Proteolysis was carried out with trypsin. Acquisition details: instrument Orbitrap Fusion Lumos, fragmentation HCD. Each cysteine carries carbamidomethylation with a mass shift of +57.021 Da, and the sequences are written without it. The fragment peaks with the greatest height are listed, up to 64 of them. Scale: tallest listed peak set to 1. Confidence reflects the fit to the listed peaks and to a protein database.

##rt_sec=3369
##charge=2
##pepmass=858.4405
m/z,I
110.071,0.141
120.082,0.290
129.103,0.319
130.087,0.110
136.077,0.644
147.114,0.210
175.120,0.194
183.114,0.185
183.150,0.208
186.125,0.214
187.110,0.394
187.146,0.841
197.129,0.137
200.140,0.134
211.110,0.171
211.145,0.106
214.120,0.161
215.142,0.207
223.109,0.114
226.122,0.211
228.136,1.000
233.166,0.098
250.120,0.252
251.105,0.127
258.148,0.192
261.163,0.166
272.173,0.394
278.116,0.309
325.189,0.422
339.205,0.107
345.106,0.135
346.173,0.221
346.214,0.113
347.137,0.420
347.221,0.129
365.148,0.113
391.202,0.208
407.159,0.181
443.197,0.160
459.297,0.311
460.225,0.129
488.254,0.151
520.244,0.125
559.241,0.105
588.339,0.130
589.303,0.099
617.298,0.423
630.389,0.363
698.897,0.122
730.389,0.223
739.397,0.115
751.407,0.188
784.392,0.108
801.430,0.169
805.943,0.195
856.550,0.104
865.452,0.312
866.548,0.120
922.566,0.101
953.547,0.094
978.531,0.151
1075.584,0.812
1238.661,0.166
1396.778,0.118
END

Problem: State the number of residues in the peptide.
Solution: Its length is 14 residues.

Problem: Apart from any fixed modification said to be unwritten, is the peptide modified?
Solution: No, nothing to report.

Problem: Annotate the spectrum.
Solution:
  129.10 y1-H2O
  130.09 y1-NH3
  136.08 imm Y
  147.11 y1
  200.14 a2
  211.11 b2-NH3
  228.14 b2
  258.15 y2-NH3
  325.19 int. PIN
  346.21 y3
  347.14 int. NYS-H2O
  365.15 int. NYS
  391.20 b3
  407.16 int. NYE
  459.30 y4
  460.23 b4-H2O
  488.25 int. YPIN
  520.24 int. INYE
  588.34 y5
  617.30 int. PINYE
  730.39 int. PINYEL
  751.41 y6
  865.45 y7
  978.53 y8
  1075.58 y9
  1238.66 y10

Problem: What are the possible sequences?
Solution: INYSYPINYELAQK (99%)

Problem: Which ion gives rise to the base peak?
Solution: The ion b2 accounts for m/z 228.136: the first 2 residues (IN), charge 1+.